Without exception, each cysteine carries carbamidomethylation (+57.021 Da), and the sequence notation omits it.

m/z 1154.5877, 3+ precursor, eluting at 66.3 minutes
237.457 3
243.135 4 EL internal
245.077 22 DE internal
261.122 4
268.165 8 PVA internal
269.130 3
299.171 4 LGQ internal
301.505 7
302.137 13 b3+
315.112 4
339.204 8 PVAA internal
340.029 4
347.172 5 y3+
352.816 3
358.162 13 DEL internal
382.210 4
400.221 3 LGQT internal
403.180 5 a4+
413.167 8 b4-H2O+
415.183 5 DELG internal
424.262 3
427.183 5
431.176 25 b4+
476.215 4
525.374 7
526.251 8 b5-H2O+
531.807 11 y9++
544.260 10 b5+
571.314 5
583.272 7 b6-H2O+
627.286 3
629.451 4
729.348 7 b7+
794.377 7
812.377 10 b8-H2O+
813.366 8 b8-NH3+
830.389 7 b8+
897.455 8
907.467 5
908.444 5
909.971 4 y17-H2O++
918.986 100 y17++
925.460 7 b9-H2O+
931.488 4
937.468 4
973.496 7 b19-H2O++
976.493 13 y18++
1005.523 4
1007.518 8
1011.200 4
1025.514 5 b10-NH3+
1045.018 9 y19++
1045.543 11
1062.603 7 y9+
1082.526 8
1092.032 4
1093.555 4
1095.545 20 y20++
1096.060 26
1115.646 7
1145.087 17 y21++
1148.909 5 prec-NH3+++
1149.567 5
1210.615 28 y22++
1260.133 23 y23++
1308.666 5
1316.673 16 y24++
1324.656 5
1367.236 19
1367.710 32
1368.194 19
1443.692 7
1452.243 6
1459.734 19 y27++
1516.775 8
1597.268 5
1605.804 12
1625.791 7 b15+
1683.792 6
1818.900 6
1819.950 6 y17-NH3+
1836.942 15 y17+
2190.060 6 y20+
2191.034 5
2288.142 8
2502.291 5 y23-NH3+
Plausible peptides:
1. SVDELGQTIVMVTHDPVAASYADRVLYLADGR (confidence 90%)
Mods: none
Calculated monoisotopic mass: 3460.7297 Da
Mass error: +3.3 ppm
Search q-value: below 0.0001

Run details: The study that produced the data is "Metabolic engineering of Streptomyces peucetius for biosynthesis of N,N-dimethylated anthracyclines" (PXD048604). The sample was obtained from Streptomyces peucetius subsp. caesius. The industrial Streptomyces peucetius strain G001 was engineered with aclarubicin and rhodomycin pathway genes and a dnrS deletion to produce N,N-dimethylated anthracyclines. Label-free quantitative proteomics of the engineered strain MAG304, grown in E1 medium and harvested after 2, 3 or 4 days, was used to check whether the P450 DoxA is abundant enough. Protease: trypsin. MS/MS on Q Exactive HF, fragmentation by HCD.